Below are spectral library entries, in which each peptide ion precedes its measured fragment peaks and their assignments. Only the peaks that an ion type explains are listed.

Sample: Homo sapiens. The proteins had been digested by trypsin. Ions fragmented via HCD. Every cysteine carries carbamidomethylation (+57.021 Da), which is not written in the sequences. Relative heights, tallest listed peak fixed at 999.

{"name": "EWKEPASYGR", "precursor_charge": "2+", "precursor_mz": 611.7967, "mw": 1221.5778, "data": {"102.056": [27, "a1"],"136.076": [115, "Y immonium"],"175.119": [100, "y1"],"232.141": [41, "y2"],"288.135": [120, "a2"],"298.119": [66, "b2-18"],"316.131": [41, "b2"],"325.667": [33, "y6^2"],"426.213": [36, "b3-18"],"444.225": [43, "b3"],"454.236": [77, "y8^2"],"482.238": [44, "y4"],"547.277": [31, "y9^2"],"553.276": [29, "y5"],"555.257": [185, "b4-18"],"573.269": [91, "b4"],"602.791": [114, "parent-18^2"],"650.326": [999, "y6"],"761.357": [49, "y7-18"],"779.369": [301, "y7"],"907.466": [207, "y8"]}}
P(correct): 0.99

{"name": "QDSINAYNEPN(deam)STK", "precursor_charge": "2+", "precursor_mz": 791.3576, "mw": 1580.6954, "data": {"101.071": [118, "a1"],"129.102": [116, "y1-18"],"130.087": [77, "y1-17"],"147.113": [96, "y1"],"201.124": [90, "internal SI"],"216.099": [82, "a2"],"226.083": [65, "b2-18"],"244.094": [368, "b2"],"248.161": [83, "y2"],"313.114": [229, "b3-18"],"331.127": [271, "b3"],"335.192": [119, "y3"],"426.198": [78, "b4-18"],"529.262": [122, "y5-18"],"547.273": [999, "y5"],"612.265": [254, "b6-17"],"658.314": [66, "y6-18"],"782.850": [357, "parent-17^2"],"953.427": [442, "y8"],"1018.406": [71, "b9-17"],"1024.452": [242, "y9"],"1138.498": [472, "y10"]}}
P(correct): 0.99

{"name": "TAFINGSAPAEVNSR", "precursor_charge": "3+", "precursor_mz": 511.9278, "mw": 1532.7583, "data": {"120.082": [299, "F immonium"],"141.103": [364, "internal AP-28"],"145.098": [352, "a2"],"158.093": [46, "y1-17"],"169.098": [346, "internal AP"],"172.073": [49, "internal NG"],"173.093": [234, "b2"],"175.120": [145, "y1"],"201.088": [39, "internal AE"],"219.114": [33, "internal AF"],"233.166": [181, "internal FI-28"],"245.125": [54, "y2-17"],"261.161": [53, "internal FI"],"262.152": [82, "y2"],"298.141": [178, "internal PAE"],"302.152": [31, "b3-18"],"313.153": [44, "internal GSAP"],"320.162": [192, "b3"],"359.169": [131, "y3-17"],"376.196": [328, "y3"],"386.703": [367, "y7^2"],"433.247": [44, "b4"],"458.241": [45, "y4-17"],"475.265": [763, "y4"],"586.298": [140, "b6-18"],"604.308": [946, "b6"],"658.317": [41, "y6-17"],"673.340": [44, "b7-18"],"675.345": [994, "y6"],"744.373": [79, "b8-18"],"754.393": [44, "y7-18"],"755.373": [44, "y7-17"],"762.382": [41, "b8"],"772.398": [999, "y7"],"843.431": [75, "y8"],"1101.527": [43, "y11"]}}
P(correct): 0.99

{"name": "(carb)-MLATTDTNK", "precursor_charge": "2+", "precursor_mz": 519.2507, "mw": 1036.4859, "data": {"74.061": [46, "T immonium"],"84.081": [171, "K-17 immonium"],"86.097": [321, "L/I immonium"],"104.053": [368, "M immonium"],"129.102": [256, "y1-18"],"130.086": [89, "y1-17"],"147.059": [368, "a1"],"147.113": [131, "y1"],"173.092": [20, "internal AT"],"175.054": [999, "b1"],"244.128": [19, "y2-17"],"261.157": [78, "y2"],"288.137": [396, "b2"],"359.174": [74, "b3"],"362.204": [112, "y3"],"366.681": [23, "y7-18^2"],"423.221": [43, "y8-18^2"],"477.229": [84, "y4"],"578.276": [182, "y5"],"661.318": [24, "y6-18"],"679.326": [379, "y6"],"732.352": [124, "y7-18"],"750.363": [446, "y7"],"845.433": [37, "y8-18"],"863.449": [102, "y8"]}}
P(correct): 0.99

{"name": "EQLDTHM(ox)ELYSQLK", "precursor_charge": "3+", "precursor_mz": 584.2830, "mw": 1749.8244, "data": {"101.072": [198, "Q immonium"],"102.056": [351, "a1"],"110.072": [349, "H immonium"],"129.103": [444, "y1-18"],"130.087": [203, "y1-17"],"136.076": [448, "Y immonium"],"147.113": [434, "y1"],"240.098": [999, "b2-18"],"258.109": [157, "b2"],"260.197": [314, "y2"],"353.182": [138, "b3-18"],"354.141": [124, "internal DTH"],"357.177": [228, "internal QLD"],"475.288": [443, "y4"],"601.316": [213, "y10-64^2"],"633.314": [391, "y10^2"],"638.352": [638, "y5"],"658.829": [314, "y11-64^2"],"681.821": [109, "y11-18^2"],"690.828": [410, "y11^2"],"715.367": [229, "y12-64^2"],"715.873": [242, "y12-64^2 13C"],"747.369": [367, "y12^2"],"751.438": [147, "y6"],"880.478": [225, "y7"],"963.516": [260, "y8-64"],"982.392": [100, "b8-18"],"1027.516": [255, "y8"]}}
P(correct): 0.99

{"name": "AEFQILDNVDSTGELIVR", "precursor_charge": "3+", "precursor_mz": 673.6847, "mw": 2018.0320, "data": {"101.072": [224, "Q immonium"],"102.055": [280, "E immonium"],"120.081": [999, "F immonium"],"159.076": [85, "internal TG"],"173.093": [232, "a2"],"175.119": [495, "y1"],"199.181": [116, "internal IL-28"],"201.087": [393, "b2"],"201.123": [130, "internal LD-28"],"227.175": [100, "internal IL"],"229.118": [113, "internal LD"],"230.078": [155, "internal DN"],"242.150": [153, "internal QI"],"274.188": [139, "y2"],"276.135": [393, "internal FQ"],"277.118": [86, "internal EF"],"329.145": [111, "internal DNV"],"343.160": [105, "internal LDN"],"348.154": [108, "b3"],"387.271": [181, "y3"],"389.217": [95, "internal FQI"],"476.214": [188, "b4"],"500.355": [282, "y4"],"589.300": [211, "b5"],"629.398": [147, "y5"],"686.420": [777, "y6"],"702.379": [87, "b6"],"787.470": [247, "y7"],"874.500": [453, "y8"],"971.510": [111, "y9-18"],"989.527": [685, "y9"]}}
P(correct): 0.99